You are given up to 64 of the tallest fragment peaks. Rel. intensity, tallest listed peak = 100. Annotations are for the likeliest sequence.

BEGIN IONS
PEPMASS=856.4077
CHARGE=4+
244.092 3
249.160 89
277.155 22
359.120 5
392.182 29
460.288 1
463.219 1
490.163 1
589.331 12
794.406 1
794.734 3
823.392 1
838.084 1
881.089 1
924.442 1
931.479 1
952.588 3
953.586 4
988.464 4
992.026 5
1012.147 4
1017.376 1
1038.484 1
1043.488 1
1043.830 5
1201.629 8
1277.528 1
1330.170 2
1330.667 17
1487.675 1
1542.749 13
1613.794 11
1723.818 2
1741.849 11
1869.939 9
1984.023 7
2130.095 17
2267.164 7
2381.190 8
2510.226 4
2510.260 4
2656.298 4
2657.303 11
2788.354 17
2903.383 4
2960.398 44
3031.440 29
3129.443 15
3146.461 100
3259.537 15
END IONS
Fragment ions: 244.092: int(EN), 249.160: a2+, 277.155: b2+, 359.120: int(DEN), 392.182: b3+, 460.288: y4+, 463.219: b4+, 589.331: y5+, 794.406: y20+++, 794.734: y20+++ isotope, 931.479: y8+, 992.026: y17++, 1201.629: y10+, 1330.667: y11+, 1542.749: y13+, 1613.794: y14+, 1723.818: y15-H2O+, 1741.849: y15+, 1869.939: y16+, 2130.095: y18+, 2267.164: y19+, 2381.190: y20+, 2510.226: y21+, 2657.303: y22+, 2788.354: y23+, 2903.383: y24+, 2960.398: y25+, 3031.440: y26+, 3129.443: y27-NH3+, 3146.461: y27+, 3259.537: y28+
Best candidate: YLDAGDMFENHFLKQAPDENRNLDETLAR (very strong)
Formula: C148H224N42O50S
Monoisotopic mass: 3421.5997 Da
Mass error: +0.6 ppm
Backbone bonds with an ion: 21 of 28
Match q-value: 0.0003
Measured neutral mass: 3421.602 Da

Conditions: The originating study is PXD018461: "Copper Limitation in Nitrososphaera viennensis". The specimen is from Nitrososphaera viennensis EN76. Recorded for this sample: strain: EN76; material: cells; treatment: copper limitation (TETA chelator); time: 13 days; extract: TRIzol protein extract. Enzyme: trypsin. Spectra were acquired on Q Exactive Plus. Multiply charged fragments may be listed at their singly charged m/z, since the data were charge-deconvoluted.